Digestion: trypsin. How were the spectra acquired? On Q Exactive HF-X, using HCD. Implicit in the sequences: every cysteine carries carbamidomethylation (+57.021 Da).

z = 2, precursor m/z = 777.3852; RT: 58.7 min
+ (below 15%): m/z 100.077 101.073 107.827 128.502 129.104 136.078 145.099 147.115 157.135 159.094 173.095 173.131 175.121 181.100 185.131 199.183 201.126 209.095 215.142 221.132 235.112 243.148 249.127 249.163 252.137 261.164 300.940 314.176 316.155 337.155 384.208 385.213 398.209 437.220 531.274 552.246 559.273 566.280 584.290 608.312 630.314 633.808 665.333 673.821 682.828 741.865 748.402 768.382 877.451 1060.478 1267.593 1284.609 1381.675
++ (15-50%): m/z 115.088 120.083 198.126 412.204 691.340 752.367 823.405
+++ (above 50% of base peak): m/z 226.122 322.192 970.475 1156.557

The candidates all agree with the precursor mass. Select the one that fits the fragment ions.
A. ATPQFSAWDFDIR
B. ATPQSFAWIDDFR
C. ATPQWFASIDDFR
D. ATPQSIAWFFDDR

Answer: C

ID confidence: 99%
Peak annotations: 175.121 [y1], 322.192 [y2], 437.220 [y3], 552.246 [y4], 665.333 [y5], 752.367 [y6], 823.405 [y7], 412.204 [y7++], 970.475 [y8], 1156.557 [y9], 1284.609 [y10], 1381.675 [y11], 691.340 [y11++], 741.865 [y12++], 173.095 [b2], 398.209 [b4], 584.290 [b5], 1267.593 [y10-NH3], 633.808 [y10-H2O++], 682.828 [y11-NH3++], 252.137 [b3-H2O], 566.280 [b5-H2O], 145.099 [a2], 768.382 [prec-H2O++], 173.131 [int SI-CO], 198.126 [int PQ-CO], 201.126 [int SI], 226.122 [int PQ], 316.155 [int SID], 559.273 [int PQWF], 630.314 [int PQWFA], 101.073 [immonium Q], 120.083 [immonium F], 159.094 [immonium W]